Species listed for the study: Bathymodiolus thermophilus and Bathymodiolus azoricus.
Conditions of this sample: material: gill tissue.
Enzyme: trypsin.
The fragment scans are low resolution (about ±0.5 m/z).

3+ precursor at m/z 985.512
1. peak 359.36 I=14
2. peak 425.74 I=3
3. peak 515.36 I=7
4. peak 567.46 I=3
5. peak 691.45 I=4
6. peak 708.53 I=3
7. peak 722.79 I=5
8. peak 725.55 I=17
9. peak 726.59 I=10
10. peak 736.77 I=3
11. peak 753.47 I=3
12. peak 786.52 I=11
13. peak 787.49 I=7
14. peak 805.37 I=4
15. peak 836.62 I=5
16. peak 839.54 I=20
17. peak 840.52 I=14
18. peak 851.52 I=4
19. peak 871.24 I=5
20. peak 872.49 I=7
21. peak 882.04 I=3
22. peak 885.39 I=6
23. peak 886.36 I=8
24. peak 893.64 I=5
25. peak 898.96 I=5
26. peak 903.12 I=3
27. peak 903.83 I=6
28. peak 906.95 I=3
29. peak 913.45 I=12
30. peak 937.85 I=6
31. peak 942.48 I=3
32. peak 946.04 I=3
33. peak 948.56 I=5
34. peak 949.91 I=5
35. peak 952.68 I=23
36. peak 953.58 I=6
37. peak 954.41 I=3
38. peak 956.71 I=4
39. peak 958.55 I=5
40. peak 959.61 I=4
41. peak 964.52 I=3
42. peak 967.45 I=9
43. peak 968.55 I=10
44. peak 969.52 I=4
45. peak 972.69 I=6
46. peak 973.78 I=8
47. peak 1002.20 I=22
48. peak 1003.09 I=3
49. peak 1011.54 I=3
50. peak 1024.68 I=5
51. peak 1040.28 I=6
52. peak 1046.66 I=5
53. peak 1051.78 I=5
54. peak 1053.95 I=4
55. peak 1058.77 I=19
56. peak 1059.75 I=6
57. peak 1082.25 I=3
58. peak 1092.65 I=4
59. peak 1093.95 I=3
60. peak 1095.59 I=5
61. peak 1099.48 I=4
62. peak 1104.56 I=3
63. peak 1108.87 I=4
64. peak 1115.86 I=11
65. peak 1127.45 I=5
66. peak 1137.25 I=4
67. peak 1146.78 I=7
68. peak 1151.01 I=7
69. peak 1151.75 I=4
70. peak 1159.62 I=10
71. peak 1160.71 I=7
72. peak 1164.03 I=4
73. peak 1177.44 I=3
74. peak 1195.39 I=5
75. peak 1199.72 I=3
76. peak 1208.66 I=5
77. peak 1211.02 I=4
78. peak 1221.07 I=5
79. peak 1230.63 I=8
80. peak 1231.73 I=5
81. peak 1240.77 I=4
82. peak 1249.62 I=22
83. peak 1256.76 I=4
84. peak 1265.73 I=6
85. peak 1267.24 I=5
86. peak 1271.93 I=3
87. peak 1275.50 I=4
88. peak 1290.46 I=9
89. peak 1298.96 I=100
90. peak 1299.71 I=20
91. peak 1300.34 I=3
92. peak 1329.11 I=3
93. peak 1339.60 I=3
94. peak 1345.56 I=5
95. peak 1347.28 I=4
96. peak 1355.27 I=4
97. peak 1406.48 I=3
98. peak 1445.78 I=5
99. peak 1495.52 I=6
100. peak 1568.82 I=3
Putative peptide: ISPIEDMPYLADGSTVDVVLNPLGVPSR, 99%
Modified residues: none
Calculated mass: 2953.5107 Da
Explained intensity: 46%
Backbone bonds with an ion: 12 of 27
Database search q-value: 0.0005
Fragment annotation: 359.36 -> y3, 515.36 -> y5, 708.53 -> y7-NH3, 725.55 -> y7, 726.59 -> y7 isotope, 786.52 -> b7, 787.49 -> b7 isotope, 839.54 -> y8, 952.68 -> y9, 953.58 -> y9 isotope, 1002.20 -> b19++, 1046.66 -> b9, 1051.78 -> y10, 1058.77 -> b20++, 1115.86 -> b21++, 1159.62 -> b10, 1160.71 -> b10 isotope, 1230.63 -> b11, 1231.73 -> b11 isotope, 1249.62 -> b24++, 1298.96 -> b25++, 1347.28 -> b26++